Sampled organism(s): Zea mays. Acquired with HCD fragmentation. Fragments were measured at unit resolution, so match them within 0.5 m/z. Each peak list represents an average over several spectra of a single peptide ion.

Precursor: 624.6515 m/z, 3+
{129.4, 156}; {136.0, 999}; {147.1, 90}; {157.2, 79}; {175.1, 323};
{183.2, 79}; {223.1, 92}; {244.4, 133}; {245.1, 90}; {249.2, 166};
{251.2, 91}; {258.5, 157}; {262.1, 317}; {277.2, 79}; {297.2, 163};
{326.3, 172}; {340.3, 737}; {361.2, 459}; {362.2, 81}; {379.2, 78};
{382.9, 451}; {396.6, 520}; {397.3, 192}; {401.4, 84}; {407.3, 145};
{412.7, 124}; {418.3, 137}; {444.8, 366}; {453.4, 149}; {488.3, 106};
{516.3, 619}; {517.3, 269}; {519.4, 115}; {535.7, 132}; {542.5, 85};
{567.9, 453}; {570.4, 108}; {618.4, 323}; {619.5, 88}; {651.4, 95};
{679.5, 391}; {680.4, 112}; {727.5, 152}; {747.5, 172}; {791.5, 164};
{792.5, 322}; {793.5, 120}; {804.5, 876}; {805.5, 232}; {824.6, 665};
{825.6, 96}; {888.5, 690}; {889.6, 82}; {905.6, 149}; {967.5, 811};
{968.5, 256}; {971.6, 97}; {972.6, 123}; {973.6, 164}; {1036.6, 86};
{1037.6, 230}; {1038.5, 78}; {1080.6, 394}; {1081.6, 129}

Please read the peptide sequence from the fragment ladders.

The uncharged mass of the precursor at m/z 624.6515 (3+) is 1870.933 Da.

Here is the y series, read from the C-terminus and starting from water plus a proton (19.018):
y1 175.1: +156.1 = R
y3 418.3: +243.2 = possibly D + K/Q, or E + N, or G + W, or R + S
y4 517.3: +99.0 = V
y5 618.4: +101.1 = T
y? 804.5: +186.1 = possibly W, or A + D, or E + G, or S + V
y? 967.5: +163.0 = Y
y? 1080.6: +113.1 = L/I
Beyond the last y ion, up to the whole peptide (MH+): 791.3 = an unassigned stretch

b series from the N-terminal end, starting value H+ (1.007):
b2 251.2: +250.2 = possibly C + F, or C + M(+15.99), or H + L/I, or S + Y
b3 379.2: +128.0 = K/Q
b4 516.3: +137.1 = H
b5 679.5: +163.2 = Y
b6 792.5: +113.0 = L/I
b7 905.6: +113.1 = L/I

Reading, N- to C-terminus: [250.2](K/Q)HYLLY[186.1]TV[243.2]R (unresolved stretches are given as masses). L is written for L/I.

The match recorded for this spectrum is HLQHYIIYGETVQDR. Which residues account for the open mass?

The gap of 250.2 is HL, calculated 250.143.
The gap of 186.1 is GE, calculated 186.064.
The gap of 243.2 is QD, calculated 243.086.
Whole peptide: calculated 1870.933 Da, measured 1870.933.

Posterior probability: 0.99
Peak annotations:
Y immonium 136.0
y(7) 804.5
y(8) 967.5
b(5)(2+) 340.3
b(4) 516.3
y(9) 1080.6
b(5) 679.5
y(1) 175.1
y(5) 618.4
b(6) 792.5
y(4) 517.3
y(8)+i 968.5
y(7)+i 805.5
y(6) or y(12)(2+) 747.5
b(7) 905.6
b(7)(2+) 453.4
y(3) 418.3
y(9)+i 1081.6
b(6)+i 793.5
b(5)+i 680.4
a(4) 488.3
a(5) 651.4
b(2) 251.2
y(5)+i 619.5
y(1)-H2O 157.2
b(3) 379.2